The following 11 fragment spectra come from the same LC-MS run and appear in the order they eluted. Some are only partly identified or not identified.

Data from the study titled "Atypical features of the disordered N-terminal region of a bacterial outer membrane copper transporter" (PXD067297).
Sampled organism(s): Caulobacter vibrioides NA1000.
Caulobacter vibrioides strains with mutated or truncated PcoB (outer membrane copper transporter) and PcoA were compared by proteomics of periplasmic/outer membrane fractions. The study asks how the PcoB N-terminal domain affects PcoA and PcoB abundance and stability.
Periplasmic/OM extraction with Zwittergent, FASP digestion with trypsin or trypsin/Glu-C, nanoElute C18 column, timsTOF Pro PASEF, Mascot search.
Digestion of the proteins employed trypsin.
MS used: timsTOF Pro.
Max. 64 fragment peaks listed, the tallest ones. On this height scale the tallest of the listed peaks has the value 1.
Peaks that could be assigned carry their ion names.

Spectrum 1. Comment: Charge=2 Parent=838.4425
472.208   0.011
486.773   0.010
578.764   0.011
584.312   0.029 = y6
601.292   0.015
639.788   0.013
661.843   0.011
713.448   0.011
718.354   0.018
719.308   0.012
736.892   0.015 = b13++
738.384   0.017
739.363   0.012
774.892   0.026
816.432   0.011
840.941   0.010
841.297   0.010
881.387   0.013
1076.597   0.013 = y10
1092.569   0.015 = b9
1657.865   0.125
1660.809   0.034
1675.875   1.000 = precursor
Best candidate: KLENDHEIIAHTAGK (tentative)

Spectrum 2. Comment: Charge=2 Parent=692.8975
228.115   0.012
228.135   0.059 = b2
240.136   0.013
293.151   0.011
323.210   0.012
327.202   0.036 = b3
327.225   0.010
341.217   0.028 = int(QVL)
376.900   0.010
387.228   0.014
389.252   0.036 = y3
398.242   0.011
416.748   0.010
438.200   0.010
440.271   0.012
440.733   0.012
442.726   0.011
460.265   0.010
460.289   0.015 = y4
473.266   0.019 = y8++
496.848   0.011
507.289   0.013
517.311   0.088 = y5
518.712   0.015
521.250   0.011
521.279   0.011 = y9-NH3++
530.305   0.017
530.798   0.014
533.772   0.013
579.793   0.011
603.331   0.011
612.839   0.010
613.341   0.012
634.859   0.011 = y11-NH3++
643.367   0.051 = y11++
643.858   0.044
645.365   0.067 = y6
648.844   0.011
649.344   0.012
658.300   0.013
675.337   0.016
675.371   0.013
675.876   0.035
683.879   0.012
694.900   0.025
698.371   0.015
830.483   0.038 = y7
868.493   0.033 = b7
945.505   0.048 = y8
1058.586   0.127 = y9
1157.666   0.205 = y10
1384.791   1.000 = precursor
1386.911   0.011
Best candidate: VQVLDK(cam)QGATIR (fair)

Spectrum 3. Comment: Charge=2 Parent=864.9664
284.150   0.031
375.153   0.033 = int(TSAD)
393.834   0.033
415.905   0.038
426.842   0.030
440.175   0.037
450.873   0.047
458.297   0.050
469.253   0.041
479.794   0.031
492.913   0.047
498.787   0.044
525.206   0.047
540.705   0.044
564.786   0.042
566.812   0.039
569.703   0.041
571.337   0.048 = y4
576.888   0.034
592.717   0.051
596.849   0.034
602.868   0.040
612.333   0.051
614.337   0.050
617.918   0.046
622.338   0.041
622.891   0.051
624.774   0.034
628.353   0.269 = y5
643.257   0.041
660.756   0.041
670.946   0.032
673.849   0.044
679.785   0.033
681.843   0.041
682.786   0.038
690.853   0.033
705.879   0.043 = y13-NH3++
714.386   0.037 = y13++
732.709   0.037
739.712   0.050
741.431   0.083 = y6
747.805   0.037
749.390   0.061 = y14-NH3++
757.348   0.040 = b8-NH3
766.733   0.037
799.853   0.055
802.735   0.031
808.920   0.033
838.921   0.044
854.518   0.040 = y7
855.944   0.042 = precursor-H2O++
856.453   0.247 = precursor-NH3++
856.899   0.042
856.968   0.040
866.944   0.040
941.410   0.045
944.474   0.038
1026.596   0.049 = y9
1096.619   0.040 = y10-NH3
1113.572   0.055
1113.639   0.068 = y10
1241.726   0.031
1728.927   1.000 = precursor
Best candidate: ITSADQSATLIGNK(cam)PR (speculative)

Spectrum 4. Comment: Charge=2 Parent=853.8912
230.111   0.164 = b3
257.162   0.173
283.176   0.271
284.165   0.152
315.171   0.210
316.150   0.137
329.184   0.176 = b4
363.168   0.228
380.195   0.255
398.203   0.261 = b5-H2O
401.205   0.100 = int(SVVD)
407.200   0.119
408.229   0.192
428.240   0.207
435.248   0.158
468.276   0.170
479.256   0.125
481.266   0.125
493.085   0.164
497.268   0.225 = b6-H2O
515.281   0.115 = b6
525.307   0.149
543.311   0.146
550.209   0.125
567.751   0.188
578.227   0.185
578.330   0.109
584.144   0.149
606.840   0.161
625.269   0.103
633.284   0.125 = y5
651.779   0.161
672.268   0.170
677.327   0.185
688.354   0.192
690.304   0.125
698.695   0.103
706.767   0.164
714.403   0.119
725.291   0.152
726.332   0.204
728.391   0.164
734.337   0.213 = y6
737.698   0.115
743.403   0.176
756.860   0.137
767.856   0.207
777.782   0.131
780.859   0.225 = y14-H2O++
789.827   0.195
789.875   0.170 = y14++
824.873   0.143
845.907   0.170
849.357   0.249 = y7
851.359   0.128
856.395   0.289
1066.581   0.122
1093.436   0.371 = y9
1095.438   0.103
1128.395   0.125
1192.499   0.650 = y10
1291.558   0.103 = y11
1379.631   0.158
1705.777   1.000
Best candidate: GATVSVVDEDTEEEAR (firm)

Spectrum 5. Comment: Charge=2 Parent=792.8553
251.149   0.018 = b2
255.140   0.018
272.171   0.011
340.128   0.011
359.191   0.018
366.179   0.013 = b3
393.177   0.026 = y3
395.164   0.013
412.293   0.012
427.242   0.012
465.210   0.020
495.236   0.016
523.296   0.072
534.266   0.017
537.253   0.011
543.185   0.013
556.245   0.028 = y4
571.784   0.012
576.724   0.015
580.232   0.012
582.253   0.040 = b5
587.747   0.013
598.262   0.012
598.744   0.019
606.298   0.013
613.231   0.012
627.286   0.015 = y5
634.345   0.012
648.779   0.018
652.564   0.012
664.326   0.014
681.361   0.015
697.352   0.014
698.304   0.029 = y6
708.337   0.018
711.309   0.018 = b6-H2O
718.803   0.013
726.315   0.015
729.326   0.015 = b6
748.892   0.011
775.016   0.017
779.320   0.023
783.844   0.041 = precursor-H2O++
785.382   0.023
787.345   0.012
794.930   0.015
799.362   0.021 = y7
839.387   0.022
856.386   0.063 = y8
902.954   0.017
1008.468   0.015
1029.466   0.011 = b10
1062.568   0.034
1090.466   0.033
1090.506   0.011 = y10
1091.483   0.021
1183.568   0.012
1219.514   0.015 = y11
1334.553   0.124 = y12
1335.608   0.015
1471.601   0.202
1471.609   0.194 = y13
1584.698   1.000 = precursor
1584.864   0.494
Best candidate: IHDESFGTAAYMDK (firm)

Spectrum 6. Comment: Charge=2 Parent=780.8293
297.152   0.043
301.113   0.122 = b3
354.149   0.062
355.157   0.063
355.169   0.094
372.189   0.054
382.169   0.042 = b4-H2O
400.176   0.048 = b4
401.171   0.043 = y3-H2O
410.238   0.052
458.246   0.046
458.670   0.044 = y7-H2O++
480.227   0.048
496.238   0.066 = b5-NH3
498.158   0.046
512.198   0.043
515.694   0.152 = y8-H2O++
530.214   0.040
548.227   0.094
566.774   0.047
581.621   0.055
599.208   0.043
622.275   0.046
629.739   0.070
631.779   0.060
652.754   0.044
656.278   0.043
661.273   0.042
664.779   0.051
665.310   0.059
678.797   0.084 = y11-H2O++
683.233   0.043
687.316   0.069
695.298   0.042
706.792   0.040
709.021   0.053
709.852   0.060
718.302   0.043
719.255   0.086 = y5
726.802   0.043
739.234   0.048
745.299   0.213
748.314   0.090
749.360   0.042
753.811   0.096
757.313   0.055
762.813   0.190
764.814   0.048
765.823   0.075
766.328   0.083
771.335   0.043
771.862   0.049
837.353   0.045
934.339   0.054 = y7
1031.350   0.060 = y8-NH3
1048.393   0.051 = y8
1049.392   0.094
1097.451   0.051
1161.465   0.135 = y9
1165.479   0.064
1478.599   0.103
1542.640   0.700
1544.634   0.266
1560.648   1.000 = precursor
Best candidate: GENVINSQFEEDR, carrying an aluminium ion in place of three protons (+23.958 Da) at an undetermined site (tentative)

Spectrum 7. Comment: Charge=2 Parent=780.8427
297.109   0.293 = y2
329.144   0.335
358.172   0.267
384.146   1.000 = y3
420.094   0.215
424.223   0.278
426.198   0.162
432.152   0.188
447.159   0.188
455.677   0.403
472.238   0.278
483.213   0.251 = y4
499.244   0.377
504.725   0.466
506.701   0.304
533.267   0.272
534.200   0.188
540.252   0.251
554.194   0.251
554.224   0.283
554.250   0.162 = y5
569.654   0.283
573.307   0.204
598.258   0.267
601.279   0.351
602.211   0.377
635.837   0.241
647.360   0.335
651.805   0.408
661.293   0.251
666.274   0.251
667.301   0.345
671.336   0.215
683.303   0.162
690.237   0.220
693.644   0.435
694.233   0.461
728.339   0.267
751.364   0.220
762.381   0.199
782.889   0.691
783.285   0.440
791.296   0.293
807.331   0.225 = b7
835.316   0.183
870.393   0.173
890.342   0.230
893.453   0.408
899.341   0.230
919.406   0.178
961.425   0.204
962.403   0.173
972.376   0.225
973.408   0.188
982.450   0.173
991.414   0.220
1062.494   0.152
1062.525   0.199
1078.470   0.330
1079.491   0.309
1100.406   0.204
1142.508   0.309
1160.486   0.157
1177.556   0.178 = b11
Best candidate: TYNNEANTVAVSDY (fair)

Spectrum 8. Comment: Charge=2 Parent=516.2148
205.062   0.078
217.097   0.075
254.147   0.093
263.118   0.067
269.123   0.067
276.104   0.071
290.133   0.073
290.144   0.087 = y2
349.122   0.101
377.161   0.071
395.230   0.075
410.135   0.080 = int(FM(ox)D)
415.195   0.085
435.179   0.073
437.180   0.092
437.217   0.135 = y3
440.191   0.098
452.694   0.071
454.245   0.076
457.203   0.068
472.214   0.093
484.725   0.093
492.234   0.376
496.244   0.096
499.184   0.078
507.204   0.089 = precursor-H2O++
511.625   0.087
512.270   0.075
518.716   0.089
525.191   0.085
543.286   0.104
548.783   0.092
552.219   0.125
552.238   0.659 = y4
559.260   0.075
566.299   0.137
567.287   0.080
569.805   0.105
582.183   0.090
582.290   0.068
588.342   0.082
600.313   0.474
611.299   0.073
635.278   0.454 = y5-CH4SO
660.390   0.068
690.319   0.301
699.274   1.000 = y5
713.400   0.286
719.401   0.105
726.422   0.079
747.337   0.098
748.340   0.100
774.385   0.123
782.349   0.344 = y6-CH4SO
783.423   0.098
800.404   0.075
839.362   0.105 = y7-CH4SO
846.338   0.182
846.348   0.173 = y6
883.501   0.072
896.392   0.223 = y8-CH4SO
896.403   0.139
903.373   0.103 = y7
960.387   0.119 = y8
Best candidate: AGGFM(ox)DFDR (firm)

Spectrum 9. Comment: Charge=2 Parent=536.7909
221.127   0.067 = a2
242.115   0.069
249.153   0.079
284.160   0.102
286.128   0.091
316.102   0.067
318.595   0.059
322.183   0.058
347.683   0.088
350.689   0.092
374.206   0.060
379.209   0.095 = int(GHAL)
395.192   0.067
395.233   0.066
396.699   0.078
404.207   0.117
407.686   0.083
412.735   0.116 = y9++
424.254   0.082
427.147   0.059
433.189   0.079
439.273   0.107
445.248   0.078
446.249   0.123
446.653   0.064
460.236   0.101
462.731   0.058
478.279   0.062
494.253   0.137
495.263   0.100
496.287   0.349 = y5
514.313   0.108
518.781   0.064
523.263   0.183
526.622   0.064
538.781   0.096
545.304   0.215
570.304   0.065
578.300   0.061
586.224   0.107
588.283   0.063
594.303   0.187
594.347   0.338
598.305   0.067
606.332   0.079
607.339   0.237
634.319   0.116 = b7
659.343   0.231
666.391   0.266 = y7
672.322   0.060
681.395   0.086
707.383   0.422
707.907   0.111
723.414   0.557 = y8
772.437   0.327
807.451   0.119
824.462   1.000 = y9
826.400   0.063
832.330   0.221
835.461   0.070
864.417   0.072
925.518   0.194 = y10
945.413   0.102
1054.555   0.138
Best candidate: FTTGAVGHALV (firm)

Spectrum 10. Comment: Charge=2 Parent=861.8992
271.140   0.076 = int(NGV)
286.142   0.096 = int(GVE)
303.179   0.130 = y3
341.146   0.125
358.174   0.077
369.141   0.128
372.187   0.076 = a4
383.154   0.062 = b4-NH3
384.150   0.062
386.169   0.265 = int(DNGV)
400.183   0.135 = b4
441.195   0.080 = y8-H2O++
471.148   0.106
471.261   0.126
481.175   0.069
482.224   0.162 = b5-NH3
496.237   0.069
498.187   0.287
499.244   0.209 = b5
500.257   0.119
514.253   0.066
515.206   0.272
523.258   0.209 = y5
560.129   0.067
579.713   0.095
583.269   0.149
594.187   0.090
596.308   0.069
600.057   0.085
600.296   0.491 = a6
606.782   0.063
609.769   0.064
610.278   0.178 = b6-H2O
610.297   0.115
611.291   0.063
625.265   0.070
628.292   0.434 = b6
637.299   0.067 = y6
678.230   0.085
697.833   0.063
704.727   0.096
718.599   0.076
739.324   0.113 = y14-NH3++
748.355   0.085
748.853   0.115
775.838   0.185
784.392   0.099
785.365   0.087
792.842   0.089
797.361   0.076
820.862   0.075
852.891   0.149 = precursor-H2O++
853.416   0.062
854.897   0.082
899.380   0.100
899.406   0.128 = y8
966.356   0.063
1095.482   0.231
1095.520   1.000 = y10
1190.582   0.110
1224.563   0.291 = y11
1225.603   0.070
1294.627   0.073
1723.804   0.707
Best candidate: IDNGVEPVDFNGYGAR (good)

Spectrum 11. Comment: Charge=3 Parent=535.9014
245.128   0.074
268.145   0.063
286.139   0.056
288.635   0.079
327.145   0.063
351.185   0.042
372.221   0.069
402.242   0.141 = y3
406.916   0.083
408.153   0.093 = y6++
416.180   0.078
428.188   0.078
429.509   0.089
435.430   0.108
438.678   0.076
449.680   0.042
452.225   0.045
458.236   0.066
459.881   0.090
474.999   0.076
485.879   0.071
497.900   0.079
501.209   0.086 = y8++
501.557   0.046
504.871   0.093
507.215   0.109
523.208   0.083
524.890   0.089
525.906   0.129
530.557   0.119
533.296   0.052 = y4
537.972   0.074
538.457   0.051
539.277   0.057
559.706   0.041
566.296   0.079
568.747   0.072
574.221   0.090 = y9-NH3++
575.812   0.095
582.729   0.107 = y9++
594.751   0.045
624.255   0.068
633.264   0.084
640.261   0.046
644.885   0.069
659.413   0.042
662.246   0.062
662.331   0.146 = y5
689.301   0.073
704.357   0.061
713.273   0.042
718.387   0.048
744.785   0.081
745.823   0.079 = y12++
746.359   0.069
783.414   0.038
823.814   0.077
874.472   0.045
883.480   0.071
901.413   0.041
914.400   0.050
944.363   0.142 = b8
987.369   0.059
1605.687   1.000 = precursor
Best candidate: DNLVYSVDEMVQR + a calcium ion in place of two protons (+37.947 Da) (site open) (good)